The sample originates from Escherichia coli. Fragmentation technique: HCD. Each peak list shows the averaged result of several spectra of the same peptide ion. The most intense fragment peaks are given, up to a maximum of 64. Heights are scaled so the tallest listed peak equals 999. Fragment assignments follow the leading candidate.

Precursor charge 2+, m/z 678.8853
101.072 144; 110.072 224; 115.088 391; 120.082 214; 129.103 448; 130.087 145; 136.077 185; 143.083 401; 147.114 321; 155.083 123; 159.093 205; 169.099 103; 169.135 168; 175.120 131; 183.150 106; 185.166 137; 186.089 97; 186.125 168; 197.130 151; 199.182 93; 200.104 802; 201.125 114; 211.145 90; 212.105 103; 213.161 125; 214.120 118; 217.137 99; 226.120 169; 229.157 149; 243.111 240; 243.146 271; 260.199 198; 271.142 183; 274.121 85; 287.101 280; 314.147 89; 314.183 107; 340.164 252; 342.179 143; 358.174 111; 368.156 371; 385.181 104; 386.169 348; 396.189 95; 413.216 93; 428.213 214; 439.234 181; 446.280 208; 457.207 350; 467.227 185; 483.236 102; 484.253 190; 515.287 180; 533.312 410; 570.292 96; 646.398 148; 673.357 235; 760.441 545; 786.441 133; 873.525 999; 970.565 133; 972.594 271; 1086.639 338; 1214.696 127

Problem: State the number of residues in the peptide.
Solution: Number of residues: 13.

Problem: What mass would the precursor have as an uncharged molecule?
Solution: Evaluating 2 × (m/z − 1.00728) gives 1355.756 Da.

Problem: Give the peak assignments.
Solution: 147.114: y(1); 260.199: y(2); 446.280: y(3); 533.312: y(4); 646.398: y(5); 760.441: y(6); 873.525: y(7); 972.594: y(8); 1086.639: y(9); 1214.696: y(11); 143.083: b(2); 200.104: b(3); 271.142: b(4); 484.253: b(6); 129.103: y(1)-H2O; 130.087: y(1)-NH3; 368.156: b(5)-NH3; 467.227: b(6)-NH3; 115.088: a(2); 243.146: a(4); 185.166: internal-VI-CO; 186.089: internal-AN; 186.125: internal-NV-CO; 201.125: internal-IS; 213.161: internal-VI; 214.120: internal-NV; 243.111: internal-GAN; 274.121: internal-SW; 314.147: internal-AGAN; 342.179: internal-GANV; 159.093: Imm-W

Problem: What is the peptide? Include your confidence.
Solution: {"AAGANVINISWLK": "99%"}

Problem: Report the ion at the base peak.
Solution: The annotation at m/z 873.525 is y(7), which stands for the last 7 residues (INISWLK), charge 1+.

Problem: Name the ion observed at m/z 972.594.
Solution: That peak, m/z 972.594, is y(8): the last 8 residues (VINISWLK), charge 1+.

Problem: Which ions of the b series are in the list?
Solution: b2, b3, b4 and b6.

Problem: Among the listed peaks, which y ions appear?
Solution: y1, y2, y3, y4, y5, y6, y7, y8, y9 and y11.